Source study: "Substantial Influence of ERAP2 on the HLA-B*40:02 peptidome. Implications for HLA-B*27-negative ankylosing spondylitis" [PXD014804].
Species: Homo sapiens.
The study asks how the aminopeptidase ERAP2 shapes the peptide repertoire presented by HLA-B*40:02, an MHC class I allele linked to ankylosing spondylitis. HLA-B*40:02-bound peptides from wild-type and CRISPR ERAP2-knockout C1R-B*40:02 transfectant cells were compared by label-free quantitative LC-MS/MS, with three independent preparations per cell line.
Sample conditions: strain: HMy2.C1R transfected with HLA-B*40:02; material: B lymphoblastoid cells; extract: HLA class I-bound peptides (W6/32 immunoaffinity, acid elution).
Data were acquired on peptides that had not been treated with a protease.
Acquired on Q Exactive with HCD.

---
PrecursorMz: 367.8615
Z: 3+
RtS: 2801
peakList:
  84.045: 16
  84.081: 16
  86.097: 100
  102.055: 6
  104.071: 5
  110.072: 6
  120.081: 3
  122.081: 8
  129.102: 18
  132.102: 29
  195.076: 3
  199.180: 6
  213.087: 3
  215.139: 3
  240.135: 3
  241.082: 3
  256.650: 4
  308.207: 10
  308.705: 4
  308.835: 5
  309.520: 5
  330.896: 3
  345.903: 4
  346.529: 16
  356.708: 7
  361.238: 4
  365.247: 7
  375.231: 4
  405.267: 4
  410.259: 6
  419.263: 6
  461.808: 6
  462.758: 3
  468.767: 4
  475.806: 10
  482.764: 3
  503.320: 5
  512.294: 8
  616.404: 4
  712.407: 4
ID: M(ox)EISIHRSL - almost certain
Molecular formula: C46H80N14O15S
Mass error: -2.0 ppm
Share of listed intensity explained: 57%
Backbone bonds with an ion: 4 of 8
Organism: Homo sapiens
Neutral mass: 1100.563 Da
Order taken from the database: M1-I3, S4-I5, R7-S8
Peak assignments: 84.05 imm E-H2O; 86.10 imm L/I; 102.06 imm E; 110.07 imm H; 132.10 y1; 213.09 b2-CH4SO; 256.65 y4++; 346.53 precursor-CH4SO+++; 356.71 y6++; 375.23 y3; 468.77 y8-H2O++; 512.29 y4; 712.41 y6